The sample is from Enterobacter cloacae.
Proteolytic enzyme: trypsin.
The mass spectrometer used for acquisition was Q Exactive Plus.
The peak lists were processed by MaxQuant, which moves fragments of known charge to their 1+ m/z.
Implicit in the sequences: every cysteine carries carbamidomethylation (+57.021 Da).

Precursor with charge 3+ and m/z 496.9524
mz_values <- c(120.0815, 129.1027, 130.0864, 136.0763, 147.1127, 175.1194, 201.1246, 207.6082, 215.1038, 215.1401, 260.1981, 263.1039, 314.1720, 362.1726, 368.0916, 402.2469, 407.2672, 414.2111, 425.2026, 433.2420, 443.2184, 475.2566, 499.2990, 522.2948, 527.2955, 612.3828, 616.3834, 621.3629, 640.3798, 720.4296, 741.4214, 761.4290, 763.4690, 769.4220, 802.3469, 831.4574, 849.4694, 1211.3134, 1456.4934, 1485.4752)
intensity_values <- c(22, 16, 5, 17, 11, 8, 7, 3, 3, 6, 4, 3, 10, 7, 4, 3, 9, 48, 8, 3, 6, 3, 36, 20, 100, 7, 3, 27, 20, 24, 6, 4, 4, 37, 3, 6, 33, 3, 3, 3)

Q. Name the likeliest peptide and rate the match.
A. REQLLEVVDFLK (0.99)

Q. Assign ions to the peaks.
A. 120.0815 [imm F], 129.1027 [y1-H2O+], 130.0864 [y1-NH3+], 147.1127 [y1+], 207.6082 [b3++], 215.1038 [int. VD], 260.1981 [y2+], 263.1039 [int. DF], 314.1720 [int. VVD], 362.1726 [int. VDF], 407.2672 [y3+], 414.2111 [b3+], 443.2184 [int. EVVD], 475.2566 [int. VDFL], 499.2990 [a4+], 522.2948 [y4+], 527.2955 [b4+], 612.3828 [a5+], 621.3629 [y5+], 640.3798 [b5+], 720.4296 [y6+], 769.4220 [b6+], 831.4574 [y7-H2O+], 849.4694 [y7+]

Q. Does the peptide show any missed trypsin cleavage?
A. Yes: after R1 (1 in all).

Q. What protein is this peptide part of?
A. NADH-quinone oxidoreductase subunit C/D (nuoC, A0A427KSL8), residues 54 to 65 (other genes whose proteins hold it: 1).

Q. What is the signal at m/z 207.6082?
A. The ion at m/z 207.6082 is b3++, corresponding to the first 3 residues (REQ), charge 2+.